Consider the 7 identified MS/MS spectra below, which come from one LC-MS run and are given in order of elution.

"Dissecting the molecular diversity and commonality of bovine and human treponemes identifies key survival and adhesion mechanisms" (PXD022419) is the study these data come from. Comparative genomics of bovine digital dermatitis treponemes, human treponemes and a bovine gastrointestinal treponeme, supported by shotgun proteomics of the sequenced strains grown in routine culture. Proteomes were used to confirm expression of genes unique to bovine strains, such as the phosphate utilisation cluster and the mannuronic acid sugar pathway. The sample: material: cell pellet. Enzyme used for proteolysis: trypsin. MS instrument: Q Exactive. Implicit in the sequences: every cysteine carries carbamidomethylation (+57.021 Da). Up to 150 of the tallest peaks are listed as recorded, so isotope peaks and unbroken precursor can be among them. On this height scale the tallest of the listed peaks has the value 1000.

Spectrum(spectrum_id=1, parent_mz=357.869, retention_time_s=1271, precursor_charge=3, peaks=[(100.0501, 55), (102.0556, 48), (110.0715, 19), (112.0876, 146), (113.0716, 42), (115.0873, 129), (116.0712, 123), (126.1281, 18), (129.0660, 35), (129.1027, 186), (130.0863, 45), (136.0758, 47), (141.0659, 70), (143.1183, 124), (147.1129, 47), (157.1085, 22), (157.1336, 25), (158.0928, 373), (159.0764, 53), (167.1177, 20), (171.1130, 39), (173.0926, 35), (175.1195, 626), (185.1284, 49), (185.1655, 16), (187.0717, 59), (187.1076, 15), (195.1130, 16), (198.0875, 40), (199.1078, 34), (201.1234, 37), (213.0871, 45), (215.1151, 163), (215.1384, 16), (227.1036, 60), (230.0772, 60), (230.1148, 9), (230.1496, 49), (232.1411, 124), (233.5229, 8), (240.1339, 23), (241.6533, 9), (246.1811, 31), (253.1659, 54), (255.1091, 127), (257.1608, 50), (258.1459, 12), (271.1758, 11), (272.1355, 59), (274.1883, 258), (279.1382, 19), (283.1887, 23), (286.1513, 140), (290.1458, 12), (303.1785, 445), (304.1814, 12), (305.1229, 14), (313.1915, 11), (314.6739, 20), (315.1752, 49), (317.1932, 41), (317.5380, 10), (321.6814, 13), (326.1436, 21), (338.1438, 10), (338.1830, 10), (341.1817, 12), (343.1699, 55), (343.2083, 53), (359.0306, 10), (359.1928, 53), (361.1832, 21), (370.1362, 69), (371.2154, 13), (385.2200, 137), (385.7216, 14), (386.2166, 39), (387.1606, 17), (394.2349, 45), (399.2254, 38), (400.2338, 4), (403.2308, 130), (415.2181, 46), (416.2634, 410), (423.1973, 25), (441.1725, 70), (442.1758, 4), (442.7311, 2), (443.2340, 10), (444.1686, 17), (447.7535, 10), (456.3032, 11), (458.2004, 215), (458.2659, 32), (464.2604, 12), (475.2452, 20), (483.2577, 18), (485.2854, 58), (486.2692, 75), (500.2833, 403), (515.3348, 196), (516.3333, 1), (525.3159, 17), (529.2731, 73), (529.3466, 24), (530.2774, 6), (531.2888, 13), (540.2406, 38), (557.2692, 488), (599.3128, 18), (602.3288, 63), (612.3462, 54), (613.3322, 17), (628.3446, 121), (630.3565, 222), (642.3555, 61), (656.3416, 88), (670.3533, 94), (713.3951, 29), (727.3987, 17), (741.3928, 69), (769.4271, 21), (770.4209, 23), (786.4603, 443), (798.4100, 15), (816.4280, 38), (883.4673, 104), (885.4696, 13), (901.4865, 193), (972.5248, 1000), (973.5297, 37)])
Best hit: VADRDVIAGR
Conf.: 99%
Other candidates: none found
PTMs: none
Measured neutral mass: 1070.585 Da
Order not shown by the fragments: none
Marked peaks:
m/z 175.1195: y(1)
m/z 232.1411: y(2)
m/z 303.1785: y(3)
m/z 416.2634: y(4)
m/z 515.3348: y(5)
m/z 630.3565: y(6)
m/z 786.4603: y(7)
m/z 901.4865: y(8)
m/z 972.5248: y(9)
m/z 171.1130: b(2)
m/z 557.2692: b(5)
m/z 279.1382: b(5)^2
m/z 656.3416: b(6)
m/z 769.4271: b(7)
m/z 157.1085: y(1)-H2O
m/z 158.0928: y(1)-NH3
m/z 215.1151: y(2)-NH3
m/z 286.1513: y(3)-NH3
m/z 612.3462: y(6)-H2O
m/z 613.3322: y(6)-NH3
m/z 442.7311: y(8)-NH3^2
m/z 540.2406: b(5)-NH3
m/z 143.1183: a(2)
m/z 258.1459: a(3)
m/z 529.2731: a(5)
m/z 628.3446: a(6)
m/z 129.0660: int AG
m/z 157.1336: int IA-CO
m/z 159.0764: int AD-CO
m/z 185.1284: int IA
m/z 187.0717: int AD
m/z 272.1355: int DR
m/z 387.1606: int DRD
m/z 399.2254: int DVIA
m/z 458.2004: int ADRD
m/z 112.0876: immonium R-NH3
m/z 304.1814: y(3) M+1
m/z 516.3333: y(5) M+1
m/z 530.2774: a(5) M+1
m/z 973.5297: y(9) M+1

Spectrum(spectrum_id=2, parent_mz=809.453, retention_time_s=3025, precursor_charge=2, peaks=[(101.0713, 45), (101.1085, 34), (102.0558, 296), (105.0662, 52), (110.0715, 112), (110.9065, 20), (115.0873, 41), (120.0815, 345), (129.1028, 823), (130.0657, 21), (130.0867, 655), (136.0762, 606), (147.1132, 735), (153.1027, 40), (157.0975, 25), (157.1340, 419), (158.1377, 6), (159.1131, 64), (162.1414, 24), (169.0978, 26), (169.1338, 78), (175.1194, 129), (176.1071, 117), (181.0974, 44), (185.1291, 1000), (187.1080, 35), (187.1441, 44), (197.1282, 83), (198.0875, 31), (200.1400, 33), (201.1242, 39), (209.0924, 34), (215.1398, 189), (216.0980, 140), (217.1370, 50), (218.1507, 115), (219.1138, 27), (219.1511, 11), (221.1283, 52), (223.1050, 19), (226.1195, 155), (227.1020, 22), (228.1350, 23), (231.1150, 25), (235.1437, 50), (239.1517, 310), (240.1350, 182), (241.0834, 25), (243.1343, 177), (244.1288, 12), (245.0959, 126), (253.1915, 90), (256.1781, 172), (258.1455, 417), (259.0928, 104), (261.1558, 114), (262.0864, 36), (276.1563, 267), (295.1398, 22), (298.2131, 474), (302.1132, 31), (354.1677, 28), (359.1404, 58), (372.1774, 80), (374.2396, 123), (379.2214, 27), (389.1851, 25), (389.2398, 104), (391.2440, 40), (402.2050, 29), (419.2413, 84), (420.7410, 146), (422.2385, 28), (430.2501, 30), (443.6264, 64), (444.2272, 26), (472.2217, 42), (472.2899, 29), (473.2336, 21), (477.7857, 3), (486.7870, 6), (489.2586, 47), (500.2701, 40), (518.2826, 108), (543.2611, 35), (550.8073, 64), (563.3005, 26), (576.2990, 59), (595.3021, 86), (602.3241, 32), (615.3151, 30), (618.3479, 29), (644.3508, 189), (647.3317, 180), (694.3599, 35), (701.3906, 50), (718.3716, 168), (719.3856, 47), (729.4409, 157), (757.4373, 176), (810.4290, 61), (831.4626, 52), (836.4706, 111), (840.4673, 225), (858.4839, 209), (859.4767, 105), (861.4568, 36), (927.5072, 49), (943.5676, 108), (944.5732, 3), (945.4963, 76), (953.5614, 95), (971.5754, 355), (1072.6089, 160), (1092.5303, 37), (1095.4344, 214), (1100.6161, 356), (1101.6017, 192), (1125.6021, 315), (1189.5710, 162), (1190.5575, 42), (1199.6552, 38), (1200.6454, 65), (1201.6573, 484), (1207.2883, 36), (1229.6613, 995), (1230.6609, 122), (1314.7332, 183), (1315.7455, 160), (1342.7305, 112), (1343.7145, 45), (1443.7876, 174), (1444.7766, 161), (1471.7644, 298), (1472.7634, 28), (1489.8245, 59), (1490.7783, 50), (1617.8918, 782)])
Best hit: VRYPQLTLEELEK
Conf.: 99%
Other candidates: none found
PTMs: none
Measured neutral mass: 1616.891 Da
Order not shown by the fragments: V1-R2, P4-Q5
Marked peaks:
m/z 147.1132: y(1)
m/z 276.1563: y(2)
m/z 389.2398: y(3)
m/z 518.2826: y(4)
m/z 647.3317: y(5)
m/z 861.4568: y(7)
m/z 1199.6552: y(10)
m/z 256.1781: b(2)
m/z 419.2413: b(3)
m/z 644.3508: b(5)
m/z 757.4373: b(6)
m/z 379.2214: b(6)^2
m/z 858.4839: b(7)
m/z 971.5754: b(8)
m/z 1100.6161: b(9)
m/z 550.8073: b(9)^2
m/z 1229.6613: b(10)
m/z 1342.7305: b(11)
m/z 1471.7644: b(12)
m/z 129.1028: y(1)-H2O
m/z 130.0867: y(1)-NH3
m/z 258.1455: y(2)-H2O
m/z 500.2701: y(4)-H2O
m/z 239.1517: b(2)-NH3
m/z 840.4673: b(7)-H2O
m/z 420.7410: b(7)-H2O^2
m/z 953.5614: b(8)-H2O
m/z 391.2440: a(3)
m/z 729.4409: a(6)
m/z 1201.6573: a(10)
m/z 1443.7876: a(12)
m/z 1617.8918: p
m/z 187.1441: int LT-CO
m/z 197.1282: int LT-H2O
m/z 215.1398: int LT
m/z 226.1195: int PQ
m/z 241.0834: int EE-H2O
m/z 243.1343: int LE
m/z 259.0928: int EE
m/z 354.1677: int LEE-H2O
m/z 372.1774: int LEE
m/z 389.1851: int YPQ
m/z 101.0713: immonium Q
m/z 101.1085: immonium K
m/z 102.0558: immonium E
m/z 136.0762: immonium Y
m/z 1230.6609: b(10) M+1
m/z 1472.7634: b(12) M+1
Likely interfering peptide: AILMPM(+15.99)NLAASDGVAK, 2+, precursor 809.42. Ions: b(2) 185.1291, y(2) 218.1507, b(3) 298.2131, y(4) 374.2396, y(6) 576.2990, y(8) 718.3716, y(9) 831.4626, y(10) 945.4963

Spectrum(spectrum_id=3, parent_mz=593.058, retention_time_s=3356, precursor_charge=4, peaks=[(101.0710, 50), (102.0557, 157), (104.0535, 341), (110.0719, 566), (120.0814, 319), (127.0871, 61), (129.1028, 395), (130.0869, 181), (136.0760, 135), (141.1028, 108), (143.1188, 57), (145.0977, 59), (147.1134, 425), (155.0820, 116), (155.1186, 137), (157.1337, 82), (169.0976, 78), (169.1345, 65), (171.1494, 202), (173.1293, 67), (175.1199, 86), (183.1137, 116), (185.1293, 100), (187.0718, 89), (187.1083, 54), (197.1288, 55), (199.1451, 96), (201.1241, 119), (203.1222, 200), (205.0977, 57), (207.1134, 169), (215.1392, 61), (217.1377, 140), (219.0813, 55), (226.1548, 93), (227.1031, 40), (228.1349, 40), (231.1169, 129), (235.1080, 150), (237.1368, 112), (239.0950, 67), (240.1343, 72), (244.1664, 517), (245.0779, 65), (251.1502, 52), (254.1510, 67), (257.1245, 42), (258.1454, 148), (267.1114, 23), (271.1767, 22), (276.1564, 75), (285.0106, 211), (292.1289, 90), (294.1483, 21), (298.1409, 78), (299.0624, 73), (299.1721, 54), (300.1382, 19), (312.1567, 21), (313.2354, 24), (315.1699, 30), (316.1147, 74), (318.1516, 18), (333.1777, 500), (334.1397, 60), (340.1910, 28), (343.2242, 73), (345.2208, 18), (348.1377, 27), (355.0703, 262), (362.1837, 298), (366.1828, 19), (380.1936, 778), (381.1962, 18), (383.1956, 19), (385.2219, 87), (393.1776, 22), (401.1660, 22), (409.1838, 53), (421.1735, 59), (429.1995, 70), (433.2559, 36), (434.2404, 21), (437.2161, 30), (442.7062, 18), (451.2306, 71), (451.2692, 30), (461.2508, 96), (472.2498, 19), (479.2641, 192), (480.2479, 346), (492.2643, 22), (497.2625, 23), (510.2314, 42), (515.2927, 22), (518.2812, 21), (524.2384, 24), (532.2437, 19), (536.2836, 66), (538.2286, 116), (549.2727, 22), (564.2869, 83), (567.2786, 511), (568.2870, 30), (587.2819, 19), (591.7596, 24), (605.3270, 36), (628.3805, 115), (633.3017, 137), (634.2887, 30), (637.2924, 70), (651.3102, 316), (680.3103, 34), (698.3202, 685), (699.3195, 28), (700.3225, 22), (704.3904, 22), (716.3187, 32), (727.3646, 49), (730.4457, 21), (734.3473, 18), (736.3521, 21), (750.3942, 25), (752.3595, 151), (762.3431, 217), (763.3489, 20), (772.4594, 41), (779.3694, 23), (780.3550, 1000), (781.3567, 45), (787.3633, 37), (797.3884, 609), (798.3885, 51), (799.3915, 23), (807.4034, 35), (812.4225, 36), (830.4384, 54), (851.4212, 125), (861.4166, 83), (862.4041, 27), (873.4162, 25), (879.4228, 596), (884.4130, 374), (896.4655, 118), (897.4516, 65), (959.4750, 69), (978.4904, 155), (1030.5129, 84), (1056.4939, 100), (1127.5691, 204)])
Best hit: LAEDIAGGLMVTAPAESDLRDPK
Conf.: 99%
Other candidates: none found
PTMs: none
Measured neutral mass: 2368.203 Da
Order not shown by the fragments: L1-A2, E3-D4, I5-G8, L9-A13, S17-D18, R20-D21
Marked peaks:
m/z 147.1134: y(1)
m/z 244.1664: y(2)
m/z 515.2927: y(4)
m/z 628.3805: y(5)
m/z 830.4384: y(7)
m/z 959.4750: y(8)
m/z 480.2479: y(8)^2
m/z 1030.5129: y(9)
m/z 1127.5691: y(10)
m/z 564.2869: y(10)^2
m/z 185.1293: b(2)
m/z 429.1995: b(4)
m/z 727.3646: b(8)
m/z 129.1028: y(1)-H2O
m/z 130.0869: y(1)-NH3
m/z 226.1548: y(2)-H2O
m/z 812.4225: y(7)-H2O
m/z 157.1337: a(2)
m/z 102.0557: immonium E
m/z 104.0535: immonium M
Likely interfering peptide: ELHVGDEVVVMSFGEK, 3+, precursor 592.30. Ions: y(2) 276.1564, y(3) 333.1777, b(3) 380.1936, b(4) 479.2641, b(5) 536.2836, y(5) 567.2786, b(6) 651.3102, y(6) 698.3202, b(7) 780.3550, y(7) 797.3884, b(8) 879.4228, b(9) 978.4904

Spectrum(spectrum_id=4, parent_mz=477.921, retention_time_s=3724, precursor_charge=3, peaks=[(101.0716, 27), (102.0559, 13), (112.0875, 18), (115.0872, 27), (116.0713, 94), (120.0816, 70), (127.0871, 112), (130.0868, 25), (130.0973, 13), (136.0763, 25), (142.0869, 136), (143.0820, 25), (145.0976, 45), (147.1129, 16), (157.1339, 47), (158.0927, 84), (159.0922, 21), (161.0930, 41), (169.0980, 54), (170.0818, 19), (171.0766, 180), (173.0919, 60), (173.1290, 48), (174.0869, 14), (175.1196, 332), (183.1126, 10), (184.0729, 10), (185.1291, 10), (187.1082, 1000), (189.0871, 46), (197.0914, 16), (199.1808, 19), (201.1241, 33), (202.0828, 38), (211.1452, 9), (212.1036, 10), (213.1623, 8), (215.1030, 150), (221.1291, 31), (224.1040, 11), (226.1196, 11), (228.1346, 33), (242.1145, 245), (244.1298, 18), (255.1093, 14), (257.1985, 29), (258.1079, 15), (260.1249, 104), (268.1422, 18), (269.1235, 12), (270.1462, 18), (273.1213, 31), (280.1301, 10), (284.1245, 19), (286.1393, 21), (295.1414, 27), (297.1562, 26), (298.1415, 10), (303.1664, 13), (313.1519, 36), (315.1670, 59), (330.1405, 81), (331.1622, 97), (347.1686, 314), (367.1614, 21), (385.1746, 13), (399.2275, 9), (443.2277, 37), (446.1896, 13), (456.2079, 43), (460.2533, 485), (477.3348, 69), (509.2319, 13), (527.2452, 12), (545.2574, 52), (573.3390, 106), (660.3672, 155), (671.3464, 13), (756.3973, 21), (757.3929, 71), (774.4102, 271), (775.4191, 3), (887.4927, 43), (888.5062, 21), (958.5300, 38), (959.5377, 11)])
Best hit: DVSTAAINSLIGDR
Conf.: 99%
Other candidates: none found
PTMs: none
Measured neutral mass: 1430.741 Da
Order not shown by the fragments: D1-V2, S3-A5, G12-D13
Marked peaks:
m/z 175.1196: y(1)
m/z 347.1686: y(3)
m/z 174.0869: y(3)^2
m/z 460.2533: y(4)
m/z 573.3390: y(5)
m/z 660.3672: y(6)
m/z 774.4102: y(7)
m/z 887.4927: y(8)
m/z 958.5300: y(9)
m/z 215.1030: b(2)
m/z 545.2574: b(6)
m/z 158.0927: y(1)-NH3
m/z 273.1213: y(2)-NH3
m/z 330.1405: y(3)-NH3
m/z 443.2277: y(4)-NH3
m/z 756.3973: y(7)-H2O
m/z 757.3929: y(7)-NH3
m/z 197.0914: b(2)-H2O
m/z 284.1245: b(3)-H2O
m/z 385.1746: b(4)-H2O
m/z 456.2079: b(5)-H2O
m/z 527.2452: b(6)-H2O
m/z 187.1082: a(2)
m/z 115.0872: int AA-CO
m/z 143.0820: int AA
m/z 145.0976: int TA-CO
m/z 157.1339: int AI-CO
m/z 161.0930: int ST-CO
m/z 171.0766: int ST-H2O
m/z 173.0919: int TA
m/z 173.1290: int SL-CO
m/z 183.1126: int SL-H2O
m/z 184.0729: int NS-H2O
m/z 185.1291: int AI
m/z 189.0871: int ST
m/z 201.1241: int SL
m/z 202.0828: int NS
m/z 226.1196: int TAA-H2O
m/z 228.1346: int IN
m/z 242.1145: int STA-H2O
m/z 244.1298: int TAA
m/z 260.1249: int STA
m/z 286.1393: int IGD
m/z 297.1562: int INS-H2O
m/z 315.1670: int INS
m/z 331.1622: int STAA
m/z 399.2275: int LIGD
m/z 112.0875: immonium R-NH3
m/z 775.4191: y(7) M+1
m/z 959.5377: y(9) M+1

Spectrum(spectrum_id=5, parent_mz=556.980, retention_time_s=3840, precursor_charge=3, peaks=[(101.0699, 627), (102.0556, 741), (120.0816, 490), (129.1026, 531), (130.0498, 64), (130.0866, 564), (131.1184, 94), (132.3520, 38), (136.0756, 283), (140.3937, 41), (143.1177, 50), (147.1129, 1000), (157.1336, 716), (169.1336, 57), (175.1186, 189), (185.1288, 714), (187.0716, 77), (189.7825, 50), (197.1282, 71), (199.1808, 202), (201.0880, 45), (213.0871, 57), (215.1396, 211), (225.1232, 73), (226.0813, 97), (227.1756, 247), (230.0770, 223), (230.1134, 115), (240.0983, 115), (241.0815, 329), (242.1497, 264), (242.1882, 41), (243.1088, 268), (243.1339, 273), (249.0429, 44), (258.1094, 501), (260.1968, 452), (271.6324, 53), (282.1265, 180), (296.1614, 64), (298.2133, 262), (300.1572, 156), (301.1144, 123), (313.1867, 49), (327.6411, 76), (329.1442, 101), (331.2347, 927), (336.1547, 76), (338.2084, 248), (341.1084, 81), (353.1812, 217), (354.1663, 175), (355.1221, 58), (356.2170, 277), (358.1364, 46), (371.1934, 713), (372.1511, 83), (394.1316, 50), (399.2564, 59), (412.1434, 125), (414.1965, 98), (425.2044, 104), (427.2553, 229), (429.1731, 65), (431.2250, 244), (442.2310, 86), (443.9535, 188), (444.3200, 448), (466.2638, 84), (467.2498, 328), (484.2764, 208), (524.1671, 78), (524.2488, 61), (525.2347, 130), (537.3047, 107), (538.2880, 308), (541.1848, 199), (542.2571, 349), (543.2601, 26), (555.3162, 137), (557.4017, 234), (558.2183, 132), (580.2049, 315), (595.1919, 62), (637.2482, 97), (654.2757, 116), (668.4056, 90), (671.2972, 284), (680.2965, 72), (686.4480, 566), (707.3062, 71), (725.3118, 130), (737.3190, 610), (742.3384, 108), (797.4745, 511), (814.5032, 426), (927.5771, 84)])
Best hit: LADNQEALQELIAIK
Conf.: 99%
Other candidates: none found
PTMs: none
Measured neutral mass: 1667.918 Da
Order not shown by the fragments: L1-A2, E10-L11
Marked peaks:
m/z 147.1129: y(1)
m/z 260.1968: y(2)
m/z 331.2347: y(3)
m/z 444.3200: y(4)
m/z 686.4480: y(6)
m/z 814.5032: y(7)
m/z 927.5771: y(8)
m/z 185.1288: b(2)
m/z 300.1572: b(3)
m/z 414.1965: b(4)
m/z 542.2571: b(5)
m/z 671.2972: b(6)
m/z 742.3384: b(7)
m/z 129.1026: y(1)-H2O
m/z 130.0866: y(1)-NH3
m/z 242.1882: y(2)-H2O
m/z 797.4745: y(7)-NH3
m/z 524.2488: b(5)-H2O
m/z 525.2347: b(5)-NH3
m/z 654.2757: b(6)-NH3
m/z 725.3118: b(7)-NH3
m/z 157.1336: a(2)
m/z 298.2133: int LIA
m/z 301.1144: int ADN
m/z 313.1867: int ALQ
m/z 329.1442: int QEA
m/z 338.2084: int ELI-H2O
m/z 353.1812: int LQE-H2O
m/z 356.2170: int ELI
m/z 358.1364: int DNQ
m/z 371.1934: int LQE
m/z 372.1511: int NQE
m/z 427.2553: int ELIA
m/z 429.1731: int ADNQ
m/z 442.2310: int QEAL
m/z 484.2764: int LQEL
m/z 101.0699: immonium Q
m/z 102.0556: immonium E
m/z 543.2601: b(5) M+1

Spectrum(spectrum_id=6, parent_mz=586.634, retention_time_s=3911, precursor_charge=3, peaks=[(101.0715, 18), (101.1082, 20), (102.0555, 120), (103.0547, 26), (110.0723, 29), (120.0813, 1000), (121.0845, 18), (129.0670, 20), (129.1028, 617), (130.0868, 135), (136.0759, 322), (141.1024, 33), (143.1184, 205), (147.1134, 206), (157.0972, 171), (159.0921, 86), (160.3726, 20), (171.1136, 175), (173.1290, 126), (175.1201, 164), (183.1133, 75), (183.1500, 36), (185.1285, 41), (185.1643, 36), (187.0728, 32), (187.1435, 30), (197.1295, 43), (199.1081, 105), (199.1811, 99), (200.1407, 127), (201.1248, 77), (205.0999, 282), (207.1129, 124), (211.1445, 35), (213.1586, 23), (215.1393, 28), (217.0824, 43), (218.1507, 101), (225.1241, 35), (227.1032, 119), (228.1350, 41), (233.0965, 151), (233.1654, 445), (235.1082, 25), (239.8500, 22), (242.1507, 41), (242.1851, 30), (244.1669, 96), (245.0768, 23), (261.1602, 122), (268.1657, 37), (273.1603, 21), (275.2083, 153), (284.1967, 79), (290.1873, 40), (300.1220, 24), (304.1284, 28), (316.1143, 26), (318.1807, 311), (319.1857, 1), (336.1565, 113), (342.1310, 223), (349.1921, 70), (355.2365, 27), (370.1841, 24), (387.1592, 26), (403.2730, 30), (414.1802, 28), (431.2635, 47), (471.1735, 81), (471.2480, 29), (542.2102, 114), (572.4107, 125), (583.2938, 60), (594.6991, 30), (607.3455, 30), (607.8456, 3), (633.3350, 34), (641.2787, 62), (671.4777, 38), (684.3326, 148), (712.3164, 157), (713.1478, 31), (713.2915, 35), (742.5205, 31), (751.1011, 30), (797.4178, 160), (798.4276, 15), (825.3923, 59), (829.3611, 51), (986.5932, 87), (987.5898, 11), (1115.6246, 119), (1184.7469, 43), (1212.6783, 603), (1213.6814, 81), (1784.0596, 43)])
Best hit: TMAAGLTDTVITAYMAK
Conf.: 99%
Other candidates: none found
PTMs: none
Measured neutral mass: 1756.880 Da
Order not shown by the fragments: T1-M2, A3-V10, I11-T12, A13-Y14
Marked peaks:
m/z 147.1134: y(1)
m/z 218.1507: y(2)
m/z 349.1921: y(3)
m/z 583.2938: y(5)
m/z 797.4178: y(7)
m/z 233.0965: b(2)
m/z 129.1028: y(1)-H2O
m/z 130.0868: y(1)-NH3
m/z 200.1407: y(2)-H2O
m/z 201.1248: y(2)-NH3
m/z 414.1802: b(5)-H2O
m/z 205.0999: a(2)
m/z 101.1082: immonium K
m/z 136.0759: immonium Y
m/z 798.4276: y(7) M+1

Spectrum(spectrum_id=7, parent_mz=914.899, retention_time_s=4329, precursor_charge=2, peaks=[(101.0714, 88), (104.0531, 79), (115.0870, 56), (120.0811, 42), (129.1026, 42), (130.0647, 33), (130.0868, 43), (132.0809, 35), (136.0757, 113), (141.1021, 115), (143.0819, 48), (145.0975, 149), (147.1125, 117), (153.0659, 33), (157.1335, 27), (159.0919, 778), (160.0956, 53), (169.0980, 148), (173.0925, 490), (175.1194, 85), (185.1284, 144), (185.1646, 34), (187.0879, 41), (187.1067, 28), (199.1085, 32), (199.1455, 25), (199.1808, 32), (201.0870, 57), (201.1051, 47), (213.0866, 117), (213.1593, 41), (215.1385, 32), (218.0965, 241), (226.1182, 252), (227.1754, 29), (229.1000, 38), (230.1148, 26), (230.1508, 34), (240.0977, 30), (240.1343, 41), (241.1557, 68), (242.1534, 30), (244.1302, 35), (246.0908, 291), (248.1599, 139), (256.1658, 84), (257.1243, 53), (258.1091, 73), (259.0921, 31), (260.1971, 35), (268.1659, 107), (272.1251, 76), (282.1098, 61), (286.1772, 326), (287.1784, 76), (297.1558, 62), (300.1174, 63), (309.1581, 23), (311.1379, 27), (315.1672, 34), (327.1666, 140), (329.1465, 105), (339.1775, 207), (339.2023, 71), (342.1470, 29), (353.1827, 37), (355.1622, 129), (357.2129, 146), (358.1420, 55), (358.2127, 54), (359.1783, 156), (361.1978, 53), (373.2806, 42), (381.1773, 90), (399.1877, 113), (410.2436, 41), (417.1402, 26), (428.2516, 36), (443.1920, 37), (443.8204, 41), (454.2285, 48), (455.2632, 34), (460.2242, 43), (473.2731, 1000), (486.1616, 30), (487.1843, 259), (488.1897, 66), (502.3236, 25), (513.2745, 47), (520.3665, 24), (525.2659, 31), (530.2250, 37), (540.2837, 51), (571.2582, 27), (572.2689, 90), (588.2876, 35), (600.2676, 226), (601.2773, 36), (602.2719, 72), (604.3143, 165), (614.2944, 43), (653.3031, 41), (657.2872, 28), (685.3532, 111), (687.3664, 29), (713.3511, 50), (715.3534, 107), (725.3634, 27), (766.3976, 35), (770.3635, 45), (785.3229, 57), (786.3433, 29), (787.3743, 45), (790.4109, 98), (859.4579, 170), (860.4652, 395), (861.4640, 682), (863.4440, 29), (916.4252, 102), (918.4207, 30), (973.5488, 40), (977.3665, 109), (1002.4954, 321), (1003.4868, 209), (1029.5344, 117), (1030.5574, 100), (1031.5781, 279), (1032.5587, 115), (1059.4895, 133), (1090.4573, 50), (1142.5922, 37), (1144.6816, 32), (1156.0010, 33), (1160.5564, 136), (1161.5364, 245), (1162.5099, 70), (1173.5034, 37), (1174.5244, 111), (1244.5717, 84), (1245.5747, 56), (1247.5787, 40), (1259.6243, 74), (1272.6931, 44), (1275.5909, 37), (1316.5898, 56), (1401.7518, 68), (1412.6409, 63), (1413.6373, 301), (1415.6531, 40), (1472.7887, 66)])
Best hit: DDWPAADYEIYEWR
Conf.: 90%
Other candidates: none found
PTMs: none
Measured neutral mass: 1827.783 Da
Order not shown by the fragments: D1-W3, P4-A5, D7-E9, Y11-E12
Marked peaks:
m/z 175.1194: y(1)
m/z 361.1978: y(2)
m/z 653.3031: y(4)
m/z 766.3976: y(5)
m/z 1173.5034: y(8)
m/z 1244.5717: y(9)
m/z 1412.6409: y(11)
m/z 417.1402: b(3)
m/z 136.0757: immonium Y
m/z 159.0919: immonium W
m/z 160.0956: immonium W M+1
m/z 1245.5747: y(9) M+1
Likely interfering peptide: NMITGAAQMDGAILVVSAPDSVMPQTK, 3+, precursor 915.79. Ions: y(1) 147.1125, b(2) 246.0908, y(2) 248.1599, b(4) 460.2242, y(4) 473.2731, y(5) 604.3143, b(8) 787.3743, y(7) 790.4109, b(9) 918.4207, y(9) 1002.4954, b(11) 1090.4573, y(11) 1160.5564, y(12) 1259.6243